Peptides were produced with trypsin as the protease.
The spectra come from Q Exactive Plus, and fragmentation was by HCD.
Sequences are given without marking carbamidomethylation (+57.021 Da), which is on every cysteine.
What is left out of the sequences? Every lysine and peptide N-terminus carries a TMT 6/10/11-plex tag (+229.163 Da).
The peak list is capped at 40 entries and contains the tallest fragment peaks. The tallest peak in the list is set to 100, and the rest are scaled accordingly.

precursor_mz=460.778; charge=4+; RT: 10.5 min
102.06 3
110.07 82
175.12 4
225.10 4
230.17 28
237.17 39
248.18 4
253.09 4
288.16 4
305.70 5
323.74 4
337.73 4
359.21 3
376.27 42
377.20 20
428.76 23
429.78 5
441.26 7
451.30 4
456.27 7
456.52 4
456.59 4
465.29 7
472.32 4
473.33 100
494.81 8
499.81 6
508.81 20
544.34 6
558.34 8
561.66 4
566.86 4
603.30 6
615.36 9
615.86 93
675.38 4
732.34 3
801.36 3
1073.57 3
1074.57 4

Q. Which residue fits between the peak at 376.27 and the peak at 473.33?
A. Peak-to-peak difference 97.06; matches proline (P), residue mass 97.05.

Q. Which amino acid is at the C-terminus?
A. Residue: lysine (K).

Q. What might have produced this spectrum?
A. SKPSASVDHPK
Match confidence: 99%

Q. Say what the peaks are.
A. y1 +K = 376.27, y2 +P = 473.33, y2++ = 237.17, y3++ +H = 305.70, b2++ +SK = 337.73, b4++ +PS = 429.78, b5++ +A = 465.29, b6++ +S = 508.81, b7++ +V = 558.34, b8++ +D = 615.86, b9+++ +H = 456.59, b6-H2O++ = 499.81, b9-H2O++ = 675.38, p-H2O++++ = 456.27, p-NH3++++ = 456.52, int(DH-CO) = 225.10, int(DH) = 253.09, immonium H = 110.07, intact tag = 230.17

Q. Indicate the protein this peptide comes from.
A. Probable JmjC domain-containing histone demethylation protein 2C (JMJD1C, A0A8V0Y632), residues 618 to 628.

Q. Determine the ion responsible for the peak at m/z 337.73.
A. The identity of the m/z 337.73 peak is b2++: the first 2 residues (SK), charge 2+.

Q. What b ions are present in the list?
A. b2, b4, b5, b6, b7, b8 and b9.